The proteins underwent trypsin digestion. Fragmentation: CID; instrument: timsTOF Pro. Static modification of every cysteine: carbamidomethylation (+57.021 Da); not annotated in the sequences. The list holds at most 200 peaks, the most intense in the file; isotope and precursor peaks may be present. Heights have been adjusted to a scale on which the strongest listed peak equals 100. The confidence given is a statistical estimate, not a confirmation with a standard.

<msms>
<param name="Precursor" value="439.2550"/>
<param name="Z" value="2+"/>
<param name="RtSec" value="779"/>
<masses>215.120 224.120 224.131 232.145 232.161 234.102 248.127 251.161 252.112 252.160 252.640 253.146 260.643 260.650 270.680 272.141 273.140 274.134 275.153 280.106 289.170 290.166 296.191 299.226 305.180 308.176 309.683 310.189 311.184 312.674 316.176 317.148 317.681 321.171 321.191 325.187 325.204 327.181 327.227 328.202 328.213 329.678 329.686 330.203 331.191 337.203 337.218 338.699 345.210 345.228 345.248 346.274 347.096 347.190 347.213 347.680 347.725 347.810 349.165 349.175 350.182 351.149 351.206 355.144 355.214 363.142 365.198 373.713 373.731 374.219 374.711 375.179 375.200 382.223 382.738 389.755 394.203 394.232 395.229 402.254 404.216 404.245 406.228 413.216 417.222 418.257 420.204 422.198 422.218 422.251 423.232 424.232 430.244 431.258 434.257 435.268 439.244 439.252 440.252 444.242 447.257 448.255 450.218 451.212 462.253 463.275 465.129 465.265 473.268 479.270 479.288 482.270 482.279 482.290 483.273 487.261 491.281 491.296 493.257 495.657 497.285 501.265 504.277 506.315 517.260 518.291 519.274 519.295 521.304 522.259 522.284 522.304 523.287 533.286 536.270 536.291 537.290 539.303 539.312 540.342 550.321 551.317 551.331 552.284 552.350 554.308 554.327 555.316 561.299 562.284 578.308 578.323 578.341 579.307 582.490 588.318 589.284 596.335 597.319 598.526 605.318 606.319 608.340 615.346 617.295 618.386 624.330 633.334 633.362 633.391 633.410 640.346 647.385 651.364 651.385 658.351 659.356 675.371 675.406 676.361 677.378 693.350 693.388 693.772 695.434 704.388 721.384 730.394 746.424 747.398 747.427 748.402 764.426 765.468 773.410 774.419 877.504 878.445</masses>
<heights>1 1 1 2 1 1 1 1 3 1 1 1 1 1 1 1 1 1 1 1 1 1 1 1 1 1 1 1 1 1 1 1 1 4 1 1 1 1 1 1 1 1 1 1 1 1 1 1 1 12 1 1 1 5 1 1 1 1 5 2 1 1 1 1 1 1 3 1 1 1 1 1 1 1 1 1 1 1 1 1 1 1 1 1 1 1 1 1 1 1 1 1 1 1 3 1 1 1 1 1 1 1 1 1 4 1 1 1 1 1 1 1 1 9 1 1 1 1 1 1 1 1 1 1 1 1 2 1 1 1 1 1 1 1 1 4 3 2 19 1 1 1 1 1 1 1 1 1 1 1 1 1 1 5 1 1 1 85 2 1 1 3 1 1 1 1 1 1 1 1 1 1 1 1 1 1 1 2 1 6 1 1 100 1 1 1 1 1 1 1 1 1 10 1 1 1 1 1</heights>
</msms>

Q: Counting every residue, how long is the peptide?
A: It has 9 residues.

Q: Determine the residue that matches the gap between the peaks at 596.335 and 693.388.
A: A residue mass of 97.053, that of proline (P), matches the observed gap of 97.053.

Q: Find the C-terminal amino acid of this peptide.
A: R, that is, arginine.

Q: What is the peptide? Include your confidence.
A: LAPGGHLGR, probability 99%

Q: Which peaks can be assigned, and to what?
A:
693.388	y7
596.335	y6
345.228	y3
764.426	y8
676.361	y7-NH3
579.307	y6-NH3
349.165	internal-PGGH
347.190	y7(2+)
462.253	internal-PGGHL
365.198	internal-GGHL
252.112	internal-GGH
539.303	y5
519.274	internal-PGGHLG
232.145	y2
465.265	y4-NH3
482.279	y4
308.176	internal-GHL
522.284	y5-NH3
328.202	y3-NH3
523.287	y5-NH3 M+1
877.504	prec
747.398	y8-NH3
533.286	b6
321.191	b4-H2O
215.120	y2-NH3

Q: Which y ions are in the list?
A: y2, y3, y4, y5, y6, y7 and y8.